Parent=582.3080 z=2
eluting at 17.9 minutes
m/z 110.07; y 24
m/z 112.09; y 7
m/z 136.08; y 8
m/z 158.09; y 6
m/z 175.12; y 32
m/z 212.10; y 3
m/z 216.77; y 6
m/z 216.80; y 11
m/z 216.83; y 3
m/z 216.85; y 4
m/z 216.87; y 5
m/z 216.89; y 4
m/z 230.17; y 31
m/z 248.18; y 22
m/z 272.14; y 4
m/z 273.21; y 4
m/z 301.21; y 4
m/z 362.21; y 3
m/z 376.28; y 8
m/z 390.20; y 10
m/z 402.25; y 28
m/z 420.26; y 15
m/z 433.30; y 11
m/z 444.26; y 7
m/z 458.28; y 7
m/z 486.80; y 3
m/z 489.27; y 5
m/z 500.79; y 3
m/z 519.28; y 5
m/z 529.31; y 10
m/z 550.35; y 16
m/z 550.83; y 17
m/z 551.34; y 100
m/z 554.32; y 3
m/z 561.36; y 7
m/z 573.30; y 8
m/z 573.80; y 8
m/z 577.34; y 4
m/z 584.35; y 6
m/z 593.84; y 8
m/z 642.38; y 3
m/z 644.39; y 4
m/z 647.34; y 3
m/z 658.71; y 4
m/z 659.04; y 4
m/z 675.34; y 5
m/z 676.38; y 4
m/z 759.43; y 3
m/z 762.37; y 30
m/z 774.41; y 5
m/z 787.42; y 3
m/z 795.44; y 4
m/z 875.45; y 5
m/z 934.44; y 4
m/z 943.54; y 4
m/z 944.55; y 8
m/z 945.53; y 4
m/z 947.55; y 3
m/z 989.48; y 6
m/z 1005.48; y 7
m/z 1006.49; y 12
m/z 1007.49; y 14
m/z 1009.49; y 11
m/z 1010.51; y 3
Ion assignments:
| m/z | ion |
|---|---|
| 175.12 | y1 +R |
| 402.25 | y3 +LN |
| 675.34 | y6 +GTD |
| 774.41 | y7 +V |
| 390.20 | b1 +(tmt)-C(cam) |
| 489.27 | b2 +V |
| 647.34 | b4 +GT |
| 762.37 | b5 +D |
| 875.45 | b6 +L |
| 989.48 | b7 +N |
| 158.09 | y1-NH3 |
| 272.14 | y2-NH3 |
| 362.21 | a1 |
| 573.30 | precursor-H2O(2+) |
| 573.80 | precursor-NH3(2+) |
| 112.09 | imm(R-NH3) |
| 230.17 | whole tag |
Putative peptide: (tmt)-C(cam)VGTDLNR
Probability correct: 99%
Chemical formula: C44[13C]4H83N14[15N]O16S
Monoisotopic mass: 1162.5967 Da
Precursor mass error: +4.0 ppm
Bonds covered: 6 of 7
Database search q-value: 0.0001
From protein: Carboxypeptidase B2 (Cpb2, Q9EQV9)
Residues: 249-256
Residues the ladder does not order: G3-T4

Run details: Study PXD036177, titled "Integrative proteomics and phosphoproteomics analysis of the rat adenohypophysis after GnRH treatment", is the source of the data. The biological material was derived from Rattus norvegicus. The sample: material: adenohypophysis; multiplexed conditions: negative control and GnRH (gonadorelin) treated. Digestion of the proteins employed trypsin. The measurements used Q Exactive HF as the mass spectrometer and HCD for fragmentation.